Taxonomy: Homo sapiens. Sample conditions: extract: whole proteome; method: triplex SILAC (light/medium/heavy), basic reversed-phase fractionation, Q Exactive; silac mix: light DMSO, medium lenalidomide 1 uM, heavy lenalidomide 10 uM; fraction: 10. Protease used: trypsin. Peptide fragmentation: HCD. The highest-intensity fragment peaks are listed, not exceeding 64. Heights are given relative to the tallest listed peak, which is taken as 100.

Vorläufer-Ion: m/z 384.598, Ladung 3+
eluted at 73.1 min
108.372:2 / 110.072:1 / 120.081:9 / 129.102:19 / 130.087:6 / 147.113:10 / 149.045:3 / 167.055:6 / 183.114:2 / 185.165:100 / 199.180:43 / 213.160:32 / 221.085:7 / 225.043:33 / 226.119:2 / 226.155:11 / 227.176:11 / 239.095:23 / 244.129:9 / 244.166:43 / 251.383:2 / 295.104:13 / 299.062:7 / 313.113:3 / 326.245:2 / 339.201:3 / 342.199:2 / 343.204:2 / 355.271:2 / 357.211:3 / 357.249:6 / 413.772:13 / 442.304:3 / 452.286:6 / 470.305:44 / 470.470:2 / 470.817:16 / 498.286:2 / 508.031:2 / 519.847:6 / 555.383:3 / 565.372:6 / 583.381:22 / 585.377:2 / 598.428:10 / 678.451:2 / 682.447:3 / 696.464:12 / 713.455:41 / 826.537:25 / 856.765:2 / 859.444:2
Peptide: LVLIDKLLPK 99%
Modified residues: none; Share of listed intensity explained: 62%; Precursor neutral mass: 1150.772 Da
Annotated peaks:
ion	m/z
y1-H2O	129.102
y1-NH3	130.087
y1	147.113
a2	185.165
internal-LI-CO	199.180
b2	213.160
y2-H2O	226.155
internal-LI	227.176
internal-DK	244.129
y2	244.166
b3	326.245
internal-LID	342.199
internal-KLL	355.271
internal-IDK	357.211
y3	357.249
y7++	413.772
y9++	519.847
y5	598.428
b6	682.447
y6	713.455
y7	826.537